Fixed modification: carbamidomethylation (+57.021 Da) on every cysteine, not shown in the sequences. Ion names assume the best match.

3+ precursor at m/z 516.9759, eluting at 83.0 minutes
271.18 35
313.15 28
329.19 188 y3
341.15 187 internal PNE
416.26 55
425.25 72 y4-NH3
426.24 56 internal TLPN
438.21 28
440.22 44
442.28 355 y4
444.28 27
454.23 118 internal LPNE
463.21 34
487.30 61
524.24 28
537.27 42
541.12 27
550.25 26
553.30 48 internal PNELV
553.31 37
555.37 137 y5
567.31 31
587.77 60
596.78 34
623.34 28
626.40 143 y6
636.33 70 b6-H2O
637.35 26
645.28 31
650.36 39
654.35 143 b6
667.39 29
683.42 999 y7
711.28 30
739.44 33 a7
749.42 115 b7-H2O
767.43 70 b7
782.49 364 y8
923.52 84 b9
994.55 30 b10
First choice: VTLPNELVGAIIGPR
Estimated probability: 99%
Next best: none close
Mods: none | Theoretical neutral mass: 1547.9035 Da | Share of listed intensity explained: 80% | Bond coverage: 7 of 14 | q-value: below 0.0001 | Precursor neutral mass: 1547.906 Da | Order not fixed by the main ion series: V1-E6, G13-R15

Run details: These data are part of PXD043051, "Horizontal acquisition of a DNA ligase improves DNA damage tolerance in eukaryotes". The sample was sourced from Adineta vaga. The sample: material: whole animal soluble protein extract. Digestion of the proteins employed trypsin. Spectra from timsTOF Pro.